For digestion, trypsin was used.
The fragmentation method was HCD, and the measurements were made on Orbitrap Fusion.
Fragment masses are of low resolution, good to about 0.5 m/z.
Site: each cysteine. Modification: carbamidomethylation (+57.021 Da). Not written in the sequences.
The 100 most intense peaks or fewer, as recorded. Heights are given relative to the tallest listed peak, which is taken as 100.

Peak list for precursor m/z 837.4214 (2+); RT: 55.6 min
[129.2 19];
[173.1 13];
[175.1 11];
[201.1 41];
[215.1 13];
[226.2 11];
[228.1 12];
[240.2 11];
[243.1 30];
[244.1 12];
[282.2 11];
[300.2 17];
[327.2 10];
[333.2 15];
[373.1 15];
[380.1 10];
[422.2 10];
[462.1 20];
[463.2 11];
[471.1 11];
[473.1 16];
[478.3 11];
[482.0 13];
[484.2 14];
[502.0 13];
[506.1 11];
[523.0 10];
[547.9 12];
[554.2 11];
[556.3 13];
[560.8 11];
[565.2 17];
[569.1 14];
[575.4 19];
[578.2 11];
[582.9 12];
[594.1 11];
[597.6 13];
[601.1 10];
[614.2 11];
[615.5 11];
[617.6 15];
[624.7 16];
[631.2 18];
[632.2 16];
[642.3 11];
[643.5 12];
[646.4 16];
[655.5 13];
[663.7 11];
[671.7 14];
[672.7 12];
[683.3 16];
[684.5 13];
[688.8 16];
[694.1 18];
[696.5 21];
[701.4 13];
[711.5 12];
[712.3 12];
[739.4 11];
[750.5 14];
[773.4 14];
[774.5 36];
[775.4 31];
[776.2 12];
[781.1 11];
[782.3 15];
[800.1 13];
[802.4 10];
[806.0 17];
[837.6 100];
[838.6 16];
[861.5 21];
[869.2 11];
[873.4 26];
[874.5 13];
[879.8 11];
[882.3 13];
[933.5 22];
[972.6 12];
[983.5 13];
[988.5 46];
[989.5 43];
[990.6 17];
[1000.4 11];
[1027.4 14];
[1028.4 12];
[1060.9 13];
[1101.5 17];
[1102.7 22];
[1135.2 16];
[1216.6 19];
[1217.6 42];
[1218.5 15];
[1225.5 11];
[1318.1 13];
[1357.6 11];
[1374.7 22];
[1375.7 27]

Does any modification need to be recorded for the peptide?
Nope.

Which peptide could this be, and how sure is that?
1. EAVGTDIDVQALEASR 99%

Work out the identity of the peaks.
[(173.1, "a2"), (175.1, "y1"), (201.1, "b2"), (282.2, "b3-H2O"), (300.2, "b3"), (333.2, "y3"), (462.1, "y4"), (575.4, "y5"), (646.4, "y6"), (774.5, "y7"), (873.4, "y8"), (874.5, "y8 13C"), (882.3, "b9-H2O"), (988.5, "y9"), (1101.5, "y10"), (1216.6, "y11"), (1357.6, "y13-NH3"), (1374.7, "y13")]

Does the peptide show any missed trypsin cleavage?
It has none.

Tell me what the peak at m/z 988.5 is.
The peak at m/z 988.5 is y9: the last 9 residues (DVQALEASR), charge 1+.